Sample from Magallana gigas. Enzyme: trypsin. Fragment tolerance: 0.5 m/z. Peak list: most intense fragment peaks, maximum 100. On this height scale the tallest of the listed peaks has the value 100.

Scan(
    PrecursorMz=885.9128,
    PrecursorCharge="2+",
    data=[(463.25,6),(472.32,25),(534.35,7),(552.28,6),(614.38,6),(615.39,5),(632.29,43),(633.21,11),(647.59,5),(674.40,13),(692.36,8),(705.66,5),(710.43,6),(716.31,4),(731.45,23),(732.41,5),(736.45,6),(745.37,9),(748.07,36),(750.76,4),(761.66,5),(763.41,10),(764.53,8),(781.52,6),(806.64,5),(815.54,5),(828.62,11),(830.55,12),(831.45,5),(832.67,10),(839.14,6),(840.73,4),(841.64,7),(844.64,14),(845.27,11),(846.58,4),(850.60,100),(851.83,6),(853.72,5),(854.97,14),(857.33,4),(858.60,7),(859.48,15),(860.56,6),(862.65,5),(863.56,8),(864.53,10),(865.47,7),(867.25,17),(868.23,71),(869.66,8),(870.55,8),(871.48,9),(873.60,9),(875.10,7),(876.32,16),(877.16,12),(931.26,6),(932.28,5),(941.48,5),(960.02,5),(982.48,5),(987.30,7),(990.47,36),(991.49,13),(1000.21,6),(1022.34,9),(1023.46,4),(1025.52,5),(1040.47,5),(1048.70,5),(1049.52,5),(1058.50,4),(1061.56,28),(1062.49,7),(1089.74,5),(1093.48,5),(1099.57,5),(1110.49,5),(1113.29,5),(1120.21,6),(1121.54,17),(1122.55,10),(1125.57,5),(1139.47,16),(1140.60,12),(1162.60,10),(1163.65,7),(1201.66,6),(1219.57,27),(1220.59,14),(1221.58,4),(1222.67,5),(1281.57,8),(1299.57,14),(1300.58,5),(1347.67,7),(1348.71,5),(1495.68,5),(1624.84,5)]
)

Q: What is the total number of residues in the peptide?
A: Length: 16 residues.

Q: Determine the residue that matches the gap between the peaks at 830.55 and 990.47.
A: A gap of 159.92 fits cysteine (C) with carbamidomethylation, residue mass 160.03.

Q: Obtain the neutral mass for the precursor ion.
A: Computed: 1769.811 Da. Method: (m/z − 1.00728) × 2.

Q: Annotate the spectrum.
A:
472.32 → y(4)
632.29 → y(5) +C(cam)
731.45 → y(6) +V
830.55 → y(7) +V
990.47 → y(8) +C(cam)
1061.56 → y(9) +A
1162.60 → y(10) +T
1219.57 → y(11) +G
1347.67 → y(13) +GA
674.40 → y(13) 2+
748.07 → y(14) 2+ +F
552.28 → b(5)
710.43 → b(7) +GT
781.52 → b(8) +A
941.48 → b(9) +C(cam)
1040.47 → b(10) +V
1139.47 → b(11) +V
1299.57 → b(12) +C(cam)
1495.68 → b(14) +PV
614.38 → y(5)-H2O
1201.66 → y(11)-H2O
463.25 → b(4)-H2O
534.35 → b(5)-H2O
692.36 → b(7)-H2O
763.41 → b(8)-H2O
1121.54 → b(11)-H2O
1281.57 → b(12)-H2O
633.21 → y(5) iso1
732.41 → y(6) iso1
831.45 → y(7) iso1
991.49 → y(8) iso1
1062.49 → y(9) iso1
1122.55 → b(11)-H2O iso1
1140.60 → b(11) iso1
1163.65 → y(10) iso1
1220.59 → y(11) iso1
1300.58 → b(12) iso1
1348.71 → y(13) iso1

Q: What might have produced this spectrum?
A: EFFGAGTAC(cam)VVC(cam)PVEK - 99%